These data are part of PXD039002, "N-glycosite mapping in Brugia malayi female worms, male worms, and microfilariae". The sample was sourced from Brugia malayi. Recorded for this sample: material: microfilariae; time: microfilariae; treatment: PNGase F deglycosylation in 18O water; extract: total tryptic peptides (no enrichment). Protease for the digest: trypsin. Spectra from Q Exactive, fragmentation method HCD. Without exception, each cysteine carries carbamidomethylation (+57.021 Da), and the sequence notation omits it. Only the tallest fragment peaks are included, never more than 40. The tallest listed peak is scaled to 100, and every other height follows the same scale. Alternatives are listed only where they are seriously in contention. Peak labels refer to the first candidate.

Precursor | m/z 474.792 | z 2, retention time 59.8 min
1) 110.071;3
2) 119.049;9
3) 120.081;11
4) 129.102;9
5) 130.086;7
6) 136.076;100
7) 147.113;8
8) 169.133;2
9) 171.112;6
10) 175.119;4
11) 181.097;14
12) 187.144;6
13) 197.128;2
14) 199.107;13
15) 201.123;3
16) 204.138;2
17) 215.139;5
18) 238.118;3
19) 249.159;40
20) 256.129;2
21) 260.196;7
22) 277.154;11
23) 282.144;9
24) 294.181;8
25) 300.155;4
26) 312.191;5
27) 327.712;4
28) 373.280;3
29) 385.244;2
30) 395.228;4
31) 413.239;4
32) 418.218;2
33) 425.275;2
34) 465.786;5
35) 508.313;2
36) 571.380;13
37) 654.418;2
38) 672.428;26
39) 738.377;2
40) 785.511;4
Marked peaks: 129.10 y1-H2O; 130.09 y1-NH3; 136.08 imm. Y; 147.11 y1; 171.11 int(TP-CO); 181.10 int(TP-H2O); 187.14 int(LT-CO); 197.13 int(LT-H2O); 199.11 int(TP); 215.14 int(LT); 249.16 a2; 260.20 y2; 277.15 b2; 282.14 int(TPT-H2O); 294.18 int(LTP-H2O); 300.16 int(TPT); 312.19 int(LTP); 327.71 y6-H2O²⁺; 373.28 y3; 413.24 int(LTPT); 425.28 int(PTIL); 465.79 parent-H2O²⁺; 571.38 y5; 654.42 y6-H2O; 672.43 y6; 785.51 y7
Candidate: YLTPTILK (secure)
PTMs: none
Formula: C46H77N9O12
Theoretical neutral mass: 947.5692 Da
Explained intensity: 86%
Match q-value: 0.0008
From protein: arginine kinase (Bm4803, A0A0H5S1A6)
Position in protein: 68-75
Taxon: Brugia malayi